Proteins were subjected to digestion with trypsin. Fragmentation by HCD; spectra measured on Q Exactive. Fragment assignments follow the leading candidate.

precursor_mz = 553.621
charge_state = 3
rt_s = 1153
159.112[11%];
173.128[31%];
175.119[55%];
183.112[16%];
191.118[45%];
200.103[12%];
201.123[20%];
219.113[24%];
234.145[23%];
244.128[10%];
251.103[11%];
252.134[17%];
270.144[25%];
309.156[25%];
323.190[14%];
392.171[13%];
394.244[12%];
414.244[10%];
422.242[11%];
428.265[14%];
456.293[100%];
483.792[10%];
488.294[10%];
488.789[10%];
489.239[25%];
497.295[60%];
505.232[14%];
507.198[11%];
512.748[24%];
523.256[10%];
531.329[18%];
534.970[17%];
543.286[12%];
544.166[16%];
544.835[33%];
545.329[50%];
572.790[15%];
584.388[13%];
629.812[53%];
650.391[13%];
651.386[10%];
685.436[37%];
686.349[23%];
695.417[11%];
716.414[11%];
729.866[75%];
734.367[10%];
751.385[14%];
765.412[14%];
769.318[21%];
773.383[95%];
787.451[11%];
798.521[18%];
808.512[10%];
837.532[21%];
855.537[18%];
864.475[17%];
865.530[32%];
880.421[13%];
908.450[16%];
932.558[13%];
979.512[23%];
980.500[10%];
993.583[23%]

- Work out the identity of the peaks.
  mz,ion
173.13,a2
175.12,y1
183.11,b2-H2O
201.12,b2
270.14,b3-H2O
523.26,y8^2
572.79,y9^2
629.81,y10^2
686.35,y11^2
729.87,y12^2
734.37,b13-NH3^2
773.38,y13^2

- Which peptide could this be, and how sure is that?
  1) LSSINVENVEENRR, probability 99%

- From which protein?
  Fructose-bisphosphate aldolase (LOC104227610, A0A1U7WHR5, Nicotiana sylvestris), residues 40 to 53.

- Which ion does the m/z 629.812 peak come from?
  The signal at m/z 629.812 is annotated y10^2: the last 10 residues (NVENVEENRR), charge 2+.